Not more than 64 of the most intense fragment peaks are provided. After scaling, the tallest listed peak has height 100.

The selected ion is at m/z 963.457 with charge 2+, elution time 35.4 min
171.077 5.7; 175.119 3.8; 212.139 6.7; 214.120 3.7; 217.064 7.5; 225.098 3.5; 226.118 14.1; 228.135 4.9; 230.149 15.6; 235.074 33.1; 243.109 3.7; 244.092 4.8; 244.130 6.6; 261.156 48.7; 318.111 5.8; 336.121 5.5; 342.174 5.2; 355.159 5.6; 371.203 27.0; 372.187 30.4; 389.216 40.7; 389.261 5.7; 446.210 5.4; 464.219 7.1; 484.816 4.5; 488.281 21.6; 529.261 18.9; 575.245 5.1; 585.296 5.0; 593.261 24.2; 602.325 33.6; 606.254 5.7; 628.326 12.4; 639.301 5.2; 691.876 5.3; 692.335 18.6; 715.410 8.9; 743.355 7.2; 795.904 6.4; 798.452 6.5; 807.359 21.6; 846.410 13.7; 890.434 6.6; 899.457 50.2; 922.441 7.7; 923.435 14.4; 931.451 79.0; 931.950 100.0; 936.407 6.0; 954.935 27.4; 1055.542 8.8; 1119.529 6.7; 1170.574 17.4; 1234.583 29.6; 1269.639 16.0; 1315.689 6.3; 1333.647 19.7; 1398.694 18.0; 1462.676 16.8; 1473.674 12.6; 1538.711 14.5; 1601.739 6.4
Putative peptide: M[+15.9949]STKEVDEQM[+15.9949]LNVQNK (likely, 75%); else M[+15.9949]STKEVDEQM[+15.9949]INVQNK (long shot, 25%)
Explained peaks for the leading candidate: 261.156 is y2, 389.216 is y3, 488.281 is y4, 602.325 is y5, 715.410 is y6, 1119.529 is y9, 1234.583 is y10, 1333.647 is y11, 1462.676 is y12, 795.904 is y13++, 846.410 is y14++, 235.074 is b2, 336.121 is b3, 464.219 is b4, 593.261 is b5, 692.335 is b6, 807.359 is b7, 936.407 is b8, 606.254 is b10++, 244.130 is y2-NH3, 371.203 is y3-H2O, 372.187 is y3-NH3, 585.296 is y5-NH3, 798.452 is y7-CH4SO, 1170.574 is y10-CH4SO, 1269.639 is y11-CH4SO, 1398.694 is y12-CH4SO, 171.077 is b2-CH4SO, 217.064 is b2-H2O, 318.111 is b3-H2O, 446.210 is b4-H2O, 529.261 is b5-CH4SO, 575.245 is b5-H2O, 743.355 is b7-CH4SO, 931.451 is prec-CH4SO++, 954.935 is prec-NH3++, 212.139 is int(TK-H2O), 214.120 is int(NV), 228.135 is int(LN), 230.149 is int(TK), 243.109 is int(QN), 931.950 is prec-CH4SO++ iso1

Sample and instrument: Enzyme: trypsin. The instrument in this experiment was Q Exactive.